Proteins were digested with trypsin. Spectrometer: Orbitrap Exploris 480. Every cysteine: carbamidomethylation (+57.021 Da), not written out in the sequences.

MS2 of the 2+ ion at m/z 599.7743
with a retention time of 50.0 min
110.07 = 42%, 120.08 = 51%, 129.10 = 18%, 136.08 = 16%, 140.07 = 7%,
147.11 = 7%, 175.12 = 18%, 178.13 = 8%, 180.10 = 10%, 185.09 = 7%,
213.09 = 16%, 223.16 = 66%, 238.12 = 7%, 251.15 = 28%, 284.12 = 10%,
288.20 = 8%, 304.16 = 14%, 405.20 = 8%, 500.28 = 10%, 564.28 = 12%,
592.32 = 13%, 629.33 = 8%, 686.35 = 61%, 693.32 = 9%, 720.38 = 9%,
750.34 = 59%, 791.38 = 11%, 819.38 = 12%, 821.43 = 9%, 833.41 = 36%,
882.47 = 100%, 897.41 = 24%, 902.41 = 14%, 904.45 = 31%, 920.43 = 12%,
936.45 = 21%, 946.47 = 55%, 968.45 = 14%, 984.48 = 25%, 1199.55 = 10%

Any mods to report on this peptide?
Yes, the following: oxidation on M9.

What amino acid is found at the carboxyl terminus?
R = arginine.

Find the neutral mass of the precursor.
Take the m/z, subtract 1.00728, multiply what remains by 2, and you get 1197.534 Da.

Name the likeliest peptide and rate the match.
ETAFGEEIM(ox)R (99%)

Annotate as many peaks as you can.
175.12 = y1 +R, 564.28 = y4 +EIM(ox), 693.32 = y5 +E, 750.34 = y6 +G, 897.41 = y7 +F, 968.45 = y8 +A, 500.28 = y4-64, 629.33 = y5-64, 686.35 = y6-64, 833.41 = y7-64, 904.45 = y8-64, 213.09 = b2-18, 284.12 = b3-18, 120.08 = F immonium

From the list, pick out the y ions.
y1, y4, y5, y6, y7 and y8.

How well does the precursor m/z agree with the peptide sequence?
m/z (calc) = 599.7741; error = +0.4 ppm.